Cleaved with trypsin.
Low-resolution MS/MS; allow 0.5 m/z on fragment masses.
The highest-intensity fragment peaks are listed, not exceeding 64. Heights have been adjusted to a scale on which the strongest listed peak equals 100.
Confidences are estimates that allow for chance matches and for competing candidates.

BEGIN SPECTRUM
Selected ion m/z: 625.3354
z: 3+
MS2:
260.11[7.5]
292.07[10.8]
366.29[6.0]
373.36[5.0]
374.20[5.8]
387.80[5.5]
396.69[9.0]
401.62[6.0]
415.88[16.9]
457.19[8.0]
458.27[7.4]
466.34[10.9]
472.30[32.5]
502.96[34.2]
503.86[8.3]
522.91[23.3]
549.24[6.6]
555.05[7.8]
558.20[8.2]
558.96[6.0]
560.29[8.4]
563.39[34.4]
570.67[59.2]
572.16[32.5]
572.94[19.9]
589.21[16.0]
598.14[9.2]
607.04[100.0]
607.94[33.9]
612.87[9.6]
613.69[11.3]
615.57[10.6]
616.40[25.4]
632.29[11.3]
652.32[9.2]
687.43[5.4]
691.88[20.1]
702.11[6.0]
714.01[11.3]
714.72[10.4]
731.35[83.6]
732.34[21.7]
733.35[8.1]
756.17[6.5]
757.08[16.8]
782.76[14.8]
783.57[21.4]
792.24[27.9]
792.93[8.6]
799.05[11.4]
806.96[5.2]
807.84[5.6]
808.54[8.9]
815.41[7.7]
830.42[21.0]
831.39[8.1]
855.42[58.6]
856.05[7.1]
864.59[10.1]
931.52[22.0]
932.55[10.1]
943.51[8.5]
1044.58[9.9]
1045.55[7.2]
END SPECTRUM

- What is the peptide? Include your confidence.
  YKPAC[+57.0215]PILTVVC[+57.0215]PDIK (99%)

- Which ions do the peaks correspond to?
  {"y(6)": 731.35, "b(10)-H2O²⁺": 563.39, "y(4)": 472.30, "b(10)²⁺": 572.16, "y(14)²⁺": 792.24, "y(9)²⁺ or b(9)²⁺": 522.91, "y(8)": 931.52, "y(6) iso1": 732.34, "y(7) or b(7)": 830.42, "b(7)²⁺ or y(7)²⁺": 415.88, "b(14)-H2O²⁺": 799.05, "y(5)": 632.29, "y(8)²⁺": 466.34, "b(2)": 292.07, "b(15)²⁺": 864.59, "y(8) iso1": 932.55, "y(9) or b(9)": 1044.58, "b(11)-H2O²⁺": 612.87, "b(8)": 943.51, "y(2)": 260.11, "y(6)²⁺": 366.29, "b(12)²⁺": 702.11, "b(14)²⁺": 807.84}